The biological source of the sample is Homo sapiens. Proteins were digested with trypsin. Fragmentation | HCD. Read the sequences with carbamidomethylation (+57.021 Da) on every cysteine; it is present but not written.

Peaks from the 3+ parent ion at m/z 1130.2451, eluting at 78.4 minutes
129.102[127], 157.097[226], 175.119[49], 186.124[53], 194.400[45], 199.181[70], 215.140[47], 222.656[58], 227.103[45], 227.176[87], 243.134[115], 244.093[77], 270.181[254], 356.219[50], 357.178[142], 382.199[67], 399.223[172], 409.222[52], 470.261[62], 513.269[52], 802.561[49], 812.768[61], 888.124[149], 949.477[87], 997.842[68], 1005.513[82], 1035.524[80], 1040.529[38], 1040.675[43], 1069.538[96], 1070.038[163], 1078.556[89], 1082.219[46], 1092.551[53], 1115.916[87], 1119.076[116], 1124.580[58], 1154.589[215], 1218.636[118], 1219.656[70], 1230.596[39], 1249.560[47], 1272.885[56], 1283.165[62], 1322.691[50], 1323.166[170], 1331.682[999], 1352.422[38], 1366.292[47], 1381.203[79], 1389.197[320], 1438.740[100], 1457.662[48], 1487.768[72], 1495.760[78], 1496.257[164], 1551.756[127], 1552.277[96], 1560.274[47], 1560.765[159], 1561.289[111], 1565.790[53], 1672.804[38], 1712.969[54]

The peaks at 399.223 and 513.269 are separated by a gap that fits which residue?
That is a gap of 114.046, so it matches asparagine (N) (residue mass 114.043).

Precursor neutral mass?
It is 3387.713 Da, since (m/z − 1.00728) × 3 gives that value.

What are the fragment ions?
y1 +R = 175.12 | y3++ +RL = 222.66 | y8 = 1092.55 | y16++ = 1005.51 | y17++ +Q = 1069.54 | y18++ +V = 1119.08 | y19++ +A = 1154.59 | y20++ +K = 1218.64 | y21++ +E = 1283.17 | y22++ +P = 1331.68 | y23++ +D = 1389.20 | y24++ +V = 1438.74 | y25++ +N = 1495.76 | y26++ +E = 1560.27 | b1 +[+43.0058]-L = 157.10 | b2 +I = 270.18 | b3 +E = 399.22 | b4 +N = 513.27 | y22-H2O++ = 1322.69 | y22-NH3++ = 1323.17 | y26-NH3++ = 1551.76 | a1 = 129.10 | p-NH3+++ = 1124.58 | int IE-CO = 215.14 | int PE = 227.10 | int IE = 243.13 | int EN = 244.09 | int IEN = 357.18 | y17++ M+1 = 1070.04 | y25++ M+1 = 1496.26 | y26++ M+1 = 1560.77

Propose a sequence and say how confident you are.
[+43.0058]-LIENVDPEKAVQLYQQTANVFENEERLR, 0.99

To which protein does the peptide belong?
Gamma-soluble NSF attachment protein (NAPG, Q99747), residues 124 to 151.